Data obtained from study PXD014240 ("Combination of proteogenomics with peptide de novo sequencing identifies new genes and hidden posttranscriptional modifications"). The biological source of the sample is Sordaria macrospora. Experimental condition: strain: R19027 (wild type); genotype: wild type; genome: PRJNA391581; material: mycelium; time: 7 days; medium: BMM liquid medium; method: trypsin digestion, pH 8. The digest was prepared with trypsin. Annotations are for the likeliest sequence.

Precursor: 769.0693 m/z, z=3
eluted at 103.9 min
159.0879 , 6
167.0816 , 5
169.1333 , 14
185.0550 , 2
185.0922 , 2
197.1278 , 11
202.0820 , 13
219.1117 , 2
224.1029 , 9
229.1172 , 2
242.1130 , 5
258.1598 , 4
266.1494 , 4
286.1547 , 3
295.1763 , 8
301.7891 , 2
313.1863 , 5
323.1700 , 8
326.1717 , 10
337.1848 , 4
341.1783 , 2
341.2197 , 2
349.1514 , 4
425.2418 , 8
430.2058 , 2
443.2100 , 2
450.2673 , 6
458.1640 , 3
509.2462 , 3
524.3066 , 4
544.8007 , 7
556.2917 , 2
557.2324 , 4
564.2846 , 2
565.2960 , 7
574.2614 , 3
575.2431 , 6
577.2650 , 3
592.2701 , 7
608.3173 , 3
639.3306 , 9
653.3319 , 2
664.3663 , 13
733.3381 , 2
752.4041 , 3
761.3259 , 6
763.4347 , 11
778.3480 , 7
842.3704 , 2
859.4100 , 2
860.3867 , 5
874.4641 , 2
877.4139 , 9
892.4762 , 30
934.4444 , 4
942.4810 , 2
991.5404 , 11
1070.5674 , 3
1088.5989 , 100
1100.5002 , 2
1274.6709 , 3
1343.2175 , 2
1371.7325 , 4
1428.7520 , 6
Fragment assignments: y2 = 337.1848; y3 = 450.2673; y4 = 565.2960; y5 = 664.3663; y6 = 763.4347; y7 = 892.4762; y8 = 991.5404; y9 = 1088.5989; y9^2 = 544.8007; y12 = 1371.7325; y13 = 1428.7520; b2 = 202.0820; b3 = 349.1514; b6 = 592.2701; b7 = 778.3480; b8 = 877.4139; b9 = 934.4444; y7-18 = 874.4641; y9-18 = 1070.5674; b2-17 = 185.0550; b6-18 = 574.2614; b6-17 = 575.2431; b7-17 = 761.3259; b8-18 = 859.4100; b8-17 = 860.3867; b11-18 = 1100.5002; int PS-18 = 167.0816; int VP-28 = 169.1333; int PS = 185.0922; int VP = 197.1278; int GPS-18 = 224.1029; int VE = 229.1172; int GPS = 242.1130; int VW-28 = 258.1598; int VW = 286.1547; int PVE = 326.1717; int VGPS = 341.1783; int SGVW = 430.2058; int EVVD = 443.2100; int PVEVV = 524.3066; int PVEVVD = 639.3306
Top hit: SNFSGVWVGPSVPVEVVDLW(+3.99)K (confidence 0.90)
Mods: oxidation to kynurenine on W20
Formula: C108H161N25O31
Mass error: +3.0 ppm
Matched intensity: 82%
Bond coverage: 14 of 20
Species: Sordaria macrospora
Residues the ladder does not order: S1-N2, S4-V6, P10-V12, W20-K21